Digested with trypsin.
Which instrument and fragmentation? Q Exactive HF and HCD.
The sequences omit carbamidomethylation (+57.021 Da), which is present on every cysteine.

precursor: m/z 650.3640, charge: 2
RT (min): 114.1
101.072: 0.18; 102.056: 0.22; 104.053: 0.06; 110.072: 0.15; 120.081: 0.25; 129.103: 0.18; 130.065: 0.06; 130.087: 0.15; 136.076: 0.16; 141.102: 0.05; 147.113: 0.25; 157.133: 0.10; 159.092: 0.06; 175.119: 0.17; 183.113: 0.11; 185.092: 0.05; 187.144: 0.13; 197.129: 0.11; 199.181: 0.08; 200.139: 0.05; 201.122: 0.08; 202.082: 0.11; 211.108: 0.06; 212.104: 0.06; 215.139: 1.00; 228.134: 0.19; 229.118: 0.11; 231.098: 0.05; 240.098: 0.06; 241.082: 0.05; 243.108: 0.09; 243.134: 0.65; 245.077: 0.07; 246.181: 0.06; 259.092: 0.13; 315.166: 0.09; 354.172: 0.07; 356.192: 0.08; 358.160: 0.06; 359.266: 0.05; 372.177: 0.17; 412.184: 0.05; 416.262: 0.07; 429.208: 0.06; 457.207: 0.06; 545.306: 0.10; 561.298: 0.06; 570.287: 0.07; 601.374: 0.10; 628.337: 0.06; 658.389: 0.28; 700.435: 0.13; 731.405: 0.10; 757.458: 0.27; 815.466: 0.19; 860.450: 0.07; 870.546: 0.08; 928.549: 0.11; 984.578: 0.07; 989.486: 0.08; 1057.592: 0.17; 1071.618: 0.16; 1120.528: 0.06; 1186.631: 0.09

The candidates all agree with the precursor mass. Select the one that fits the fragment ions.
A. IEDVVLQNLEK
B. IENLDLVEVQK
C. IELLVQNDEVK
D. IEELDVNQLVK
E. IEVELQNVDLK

IEELDVNQLVK, listed as D.

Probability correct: 0.99
Fragment matches:
147.11  y1
246.18  y2
359.27  y3
601.37  y5
700.44  y6
815.47  y7
928.55  y8
1057.59  y9
1186.63  y10
243.13  b2
372.18  b3
129.10  y1-H2O
130.09  y1-NH3
354.17  b3-H2O
215.14  a2
356.19  int(NQL)
358.16  int(ELD)
457.21  int(DVNQ)
101.07  imm. Q
102.06  imm. E
Likely interfering peptide: LEQTLDEMEEAVEREK, 3+, precursor 650.31. Ions: y4 561.30, y6 731.41, y7 860.45, y8 989.49, y9 1120.53